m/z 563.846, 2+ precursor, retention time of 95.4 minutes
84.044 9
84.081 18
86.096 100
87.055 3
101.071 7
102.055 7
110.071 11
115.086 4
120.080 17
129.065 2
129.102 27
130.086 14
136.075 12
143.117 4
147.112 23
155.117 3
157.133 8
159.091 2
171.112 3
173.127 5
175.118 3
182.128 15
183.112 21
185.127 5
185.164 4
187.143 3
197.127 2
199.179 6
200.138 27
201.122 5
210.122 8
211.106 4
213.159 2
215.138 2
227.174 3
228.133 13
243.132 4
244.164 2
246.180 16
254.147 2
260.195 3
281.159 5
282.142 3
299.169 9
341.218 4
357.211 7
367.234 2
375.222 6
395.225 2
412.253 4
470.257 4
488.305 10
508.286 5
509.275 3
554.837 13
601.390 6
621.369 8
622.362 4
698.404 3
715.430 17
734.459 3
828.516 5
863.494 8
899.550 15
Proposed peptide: QVALNILEVK (almost certain)
PTMs: none | Formula: C51H91N13O15 | Cleavages seen: 8 of 9 | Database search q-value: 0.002
Identified fragments: 84.044 [immonium E-H2O]; 84.081 [immonium K-NH3]; 86.096 [immonium L/I]; 87.055 [immonium N]; 101.071 [a1+]; 102.055 [immonium E]; 129.102 [y1-H2O+]; 130.086 [y1-NH3+]; 143.117 [internal-VA-CO]; 147.112 [y1+]; 157.133 [internal-AL-CO]; 171.112 [internal-VA]; 185.127 [internal-AL]; 199.179 [internal-IL-CO]; 200.138 [a2+]; 210.122 [b2-H2O+]; 211.106 [b2-NH3+]; 215.138 [internal-LE-CO]; 227.174 [internal-IL]; 228.133 [b2+]; 243.132 [internal-LE]; 246.180 [y2+]; 281.159 [b3-H2O+]; 282.142 [b3-NH3+]; 299.169 [b3+]; 341.218 [internal-LNI]; 357.211 [y3-H2O+]; 375.222 [y3+]; 395.225 [b4-NH3+]; 412.253 [b4+]; 470.257 [internal-NILE]; 488.305 [y4+]; 508.286 [b5-H2O+]; 554.837 [precursor-H2O++]; 601.390 [y5+]; 621.369 [b6-H2O+]; 698.404 [y6-NH3+]; 715.430 [y6+]; 828.516 [y7+]; 863.494 [b8-H2O+]; 899.550 [y8+]

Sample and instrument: Recorded for this sample: organism: Homo sapiens; material: dental calculus (archaeological). Digestion of the proteins employed trypsin. MS/MS on Q Exactive Plus, fragmentation by HCD.